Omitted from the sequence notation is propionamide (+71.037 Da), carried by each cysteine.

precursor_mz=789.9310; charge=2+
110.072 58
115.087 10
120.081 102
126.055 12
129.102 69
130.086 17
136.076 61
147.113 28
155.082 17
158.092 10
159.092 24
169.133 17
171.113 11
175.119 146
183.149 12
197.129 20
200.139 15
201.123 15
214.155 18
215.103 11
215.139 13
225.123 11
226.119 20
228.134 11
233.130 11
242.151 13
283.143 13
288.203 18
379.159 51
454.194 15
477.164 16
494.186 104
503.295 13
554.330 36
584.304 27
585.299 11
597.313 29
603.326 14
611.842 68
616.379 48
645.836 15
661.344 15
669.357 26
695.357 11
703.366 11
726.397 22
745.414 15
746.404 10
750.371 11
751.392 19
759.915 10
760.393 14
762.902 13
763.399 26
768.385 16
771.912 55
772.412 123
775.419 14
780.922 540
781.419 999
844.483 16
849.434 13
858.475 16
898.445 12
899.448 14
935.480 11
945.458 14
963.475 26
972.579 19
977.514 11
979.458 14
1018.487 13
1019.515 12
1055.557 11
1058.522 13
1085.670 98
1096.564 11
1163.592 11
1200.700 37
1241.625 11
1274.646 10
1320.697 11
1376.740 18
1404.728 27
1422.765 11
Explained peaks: 175.119 is y1 | 288.203 is y2 | 503.295 is y4 | 616.379 is y5 | 745.414 is y6 | 844.483 is y7 | 972.579 is y8 | 1085.670 is y9 | 1200.700 is y10 | 669.357 is y11²⁺ | 242.151 is b2 | 379.159 is b3 | 494.186 is b4 | 963.475 is b8 | 1163.592 is b10 | 1404.728 is b12 | 158.092 is y1-NH3 | 225.123 is b2-NH3 | 477.164 is b4-NH3 | 945.458 is b8-H2O | 214.155 is a2 | 935.480 is a8 | 1376.740 is a12 | 780.922 is p-H2O²⁺ | 781.419 is p-NH3²⁺ | 201.123 is int(LS)
Ranked matches:
1. QLDDLKVELSQLR plus a sodium ion in place of a proton (+21.982 Da), site not determined (90%)
Protein: Large ribosomal subunit protein uL29 (RPL35, P42766)
Position in protein: 20-32
Precursor neutral mass: 1577.847 Da

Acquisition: The specimen is from Homo sapiens. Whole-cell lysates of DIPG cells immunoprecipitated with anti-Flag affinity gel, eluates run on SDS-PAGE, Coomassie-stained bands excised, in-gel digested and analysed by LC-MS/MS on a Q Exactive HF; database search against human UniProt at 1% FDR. The proteins had been digested by trypsin. Spectra were recorded on Q Exactive HF using HCD fragmentation.